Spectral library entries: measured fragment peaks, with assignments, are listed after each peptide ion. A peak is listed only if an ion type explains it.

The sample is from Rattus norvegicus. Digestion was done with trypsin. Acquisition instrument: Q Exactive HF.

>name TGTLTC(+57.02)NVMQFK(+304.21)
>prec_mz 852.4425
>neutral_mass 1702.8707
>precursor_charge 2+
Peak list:
159.076[70] [b2+]; 187.144[34] [internal TL-CO]; 214.119[63] [internal NV]; 215.139[50] [internal TL]; 232.129[28] [a3+];
242.114[159] [b3-H2O+]; 260.124[212] [b3+]; 262.086[97] [internal TC(+57.02)]; 275.081[90] [internal C(+57.02)N]; 305.215[80] [tag ion];
345.214[25] [a4+]; 355.198[95] [b4-H2O+]; 373.208[42] [b4+]; 374.149[97] [internal C(+57.02)NV]; 376.129[87] [internal TC(+57.02)N];
451.320[507] [y1+]; 456.245[83] [b5-H2O+]; 474.255[39] [b5+]; 475.197[92] [internal TC(+57.02)NV]; 598.389[684] [y2+];
616.277[47] [b6-H2O+]; 708.437[52] [y3-H2O+]; 709.420[213] [y3-NH3+]; 726.447[454] [y3+]; 730.320[32] [b7-H2O+];
731.304[64] [b7-NH3+]; 829.387[31] [b8-H2O+]; 840.463[56] [y4-NH3+]; 847.398[34] [b8+]; 848.400[37] [b8+ M+1];
857.487[1000] [y4+]; 956.556[105] [y5+]; 957.559[113] [y5+ M+1]; 1053.573[33] [y6-NH3+]; 1070.599[201] [y6+];
1213.606[41] [y7-NH3+]; 1230.630[181] [y7+]; 1314.654[27] [y8-NH3+]; 1331.678[119] [y8+]
Match probability: 99%

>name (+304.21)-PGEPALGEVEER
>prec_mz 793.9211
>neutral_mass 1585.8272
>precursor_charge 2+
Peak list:
158.092[46] [y1-NH3+]; 175.119[325] [y1+]; 304.162[249] [y2+]; 305.215[278] [tag ion]; 459.289[72] [b2+];
468.245[41] [internal PALGE]; 532.273[145] [y4+]; 560.338[113] [a3+]; 588.332[440] [b3+]; 685.385[48] [b4+];
718.338[104] [y6+]; 756.423[184] [b5+]; 869.506[91] [b6+]; 926.524[39] [b7+]; 999.511[1000] [y9+];
1055.571[146] [b8+]; 1154.638[49] [b9+]; 1185.575[119] [y11+]
Match probability: 99%

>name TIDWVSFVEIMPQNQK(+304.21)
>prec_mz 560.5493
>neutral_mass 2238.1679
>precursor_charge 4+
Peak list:
120.081[1000] [imm(F)]; 159.092[134] [imm(W)]; 187.144[377] [a2+]; 197.128[45] [b2-H2O+]; 198.124[66] [internal PQ-CO];
201.123[53] [internal ID-CO]; 207.113[51] [internal SF-CO]; 215.139[173] [b2+]; 226.119[253] [internal PQ]; 229.118[132] [internal ID];
235.108[53] [internal SF]; 243.134[71] [internal EI]; 274.119[140] [internal DW-CO]; 302.114[176] [internal DW]; 305.215[131] [tag ion];
340.162[89] [internal PQN]; 342.202[65] [internal VEI]; 376.187[46] [internal FVE]; 401.182[48] [internal DWV]; 451.320[584] [y1+];
488.250[48] [a4+]; 516.246[76] [b4+]; 562.352[89] [y2-NH3+]; 579.378[149] [y2+]; 587.319[52] [a5+];
615.315[37] [b5+]; 676.394[85] [y3-NH3+]; 684.335[58] [b6-H2O+]; 693.422[330] [y3+]; 803.470[48] [y4-H2O+];
804.455[91] [y4-NH3+]; 821.480[42] [y4+]; 901.507[288] [y5-NH3+]; 918.533[563] [y5+]; 1032.547[46] [y6-NH3+];
1049.574[77] [y6+]
Match probability: 99%